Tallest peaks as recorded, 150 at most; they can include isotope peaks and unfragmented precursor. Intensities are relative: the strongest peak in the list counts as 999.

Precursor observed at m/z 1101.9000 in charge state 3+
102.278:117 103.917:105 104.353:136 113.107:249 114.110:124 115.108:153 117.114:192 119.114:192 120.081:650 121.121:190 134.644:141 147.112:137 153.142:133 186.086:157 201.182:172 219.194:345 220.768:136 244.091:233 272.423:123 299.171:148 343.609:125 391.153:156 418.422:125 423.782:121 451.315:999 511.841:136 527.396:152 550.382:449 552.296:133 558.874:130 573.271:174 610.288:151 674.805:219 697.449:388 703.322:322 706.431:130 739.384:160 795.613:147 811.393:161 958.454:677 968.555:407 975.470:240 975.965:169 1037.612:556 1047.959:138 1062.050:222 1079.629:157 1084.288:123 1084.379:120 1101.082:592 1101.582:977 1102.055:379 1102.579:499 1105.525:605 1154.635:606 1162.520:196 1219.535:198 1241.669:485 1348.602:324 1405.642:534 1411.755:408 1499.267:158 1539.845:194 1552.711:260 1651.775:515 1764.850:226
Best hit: (itraq8)-NM(ox)STGFFGGEGFVLQGLSGEGDVFVK(itraq8) (near certain, 99%)
PTMs: an iTRAQ 8-plex tag on the N-terminus, oxidation on M2 and an iTRAQ 8-plex tag on K26
Elemental formula: C135[13C]14H227N35[15N]2O45S
Calculated mass: 3302.6743 Da
Share of listed intensity explained: 49%
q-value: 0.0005
Neutral mass: 3302.678 Da
Marked peaks:
- 451.315: y1
- 550.382: y2
- 697.449: y3
- 968.555: y6
- 1154.635: y8
- 1241.669: y9
- 1411.755: y11
- 1539.845: y12
- 811.393: b5
- 958.454: b6
- 1105.525: b7
- 1348.602: b10
- 1405.642: b11
- 1552.711: b12
- 1651.775: b13
- 1764.850: b14
- 186.086: int. QG
- 244.091: int. GGE
- 299.171: int. LQG
- 113.107: reporter ion
- 114.110: reporter ion
- 115.108: reporter ion
- 117.114: reporter ion
- 119.114: reporter ion
- 121.121: reporter ion

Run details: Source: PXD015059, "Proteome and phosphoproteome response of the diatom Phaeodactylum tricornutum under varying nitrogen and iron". Organism(s): Phaeodactylum tricornutum. Conditions of this sample: material: cells. The proteins had been digested by trypsin. What were the spectra measured on? LTQ Orbitrap Velos.